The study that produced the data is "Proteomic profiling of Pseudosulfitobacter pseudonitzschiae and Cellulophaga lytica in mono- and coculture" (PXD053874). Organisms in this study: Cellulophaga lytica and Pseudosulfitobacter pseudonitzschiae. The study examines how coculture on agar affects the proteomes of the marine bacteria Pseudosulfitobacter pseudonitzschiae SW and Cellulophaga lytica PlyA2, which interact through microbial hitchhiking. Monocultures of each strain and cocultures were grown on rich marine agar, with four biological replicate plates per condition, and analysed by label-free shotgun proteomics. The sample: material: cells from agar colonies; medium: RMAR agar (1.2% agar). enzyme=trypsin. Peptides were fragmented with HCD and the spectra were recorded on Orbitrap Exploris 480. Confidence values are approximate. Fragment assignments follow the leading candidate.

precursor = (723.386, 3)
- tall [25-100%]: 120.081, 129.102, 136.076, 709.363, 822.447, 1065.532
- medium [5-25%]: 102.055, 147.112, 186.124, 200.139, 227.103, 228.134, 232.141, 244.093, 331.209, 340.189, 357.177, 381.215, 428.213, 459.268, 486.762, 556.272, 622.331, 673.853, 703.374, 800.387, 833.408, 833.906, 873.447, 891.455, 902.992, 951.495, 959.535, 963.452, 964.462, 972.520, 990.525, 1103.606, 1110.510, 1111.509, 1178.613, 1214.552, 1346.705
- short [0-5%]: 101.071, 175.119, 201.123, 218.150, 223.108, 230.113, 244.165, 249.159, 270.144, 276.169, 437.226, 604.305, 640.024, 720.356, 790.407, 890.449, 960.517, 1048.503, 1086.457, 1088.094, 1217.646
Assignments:
mz,ion
175.119,y(1) +R
232.141,y(2) +G
331.209,y(3) +V
459.268,y(4) +Q
622.331,y(5) +Y
709.363,y(6) +S
822.447,y(7) +I
951.495,y(8) +E
1065.532,y(9) +N
1178.613,y(10) +L
276.169,b(2) +FK
604.305,b(5) +AEQ
703.374,b(6) +V
790.407,b(7) +S
891.455,b(8) +T
990.525,b(9) +V
1103.606,b(10) +L
1217.646,b(11) +N
1346.705,b(12) +E
673.853,b(12)²⁺
1048.503,y(9)-NH3
230.113,b(4)-NH3²⁺
873.447,b(8)-H2O
437.226,b(8)-H2O²⁺
972.520,b(9)-H2O
486.762,b(9)-H2O²⁺
200.139,internal KA
201.123,internal TV
228.134,internal QV
244.093,internal NE
357.177,internal EQV
428.213,internal AEQV
101.071,imm. Q
102.055,imm. E
120.081,imm. F
136.076,imm. Y
Ranking:
- FKAEQVSTVLNEISYQVGR, firm
Share of listed intensity explained: 70%
Protein: DNA ligase (ligA, F0RF96)
Taxon: Cellulophaga lytica
Observed mass: 2167.136 Da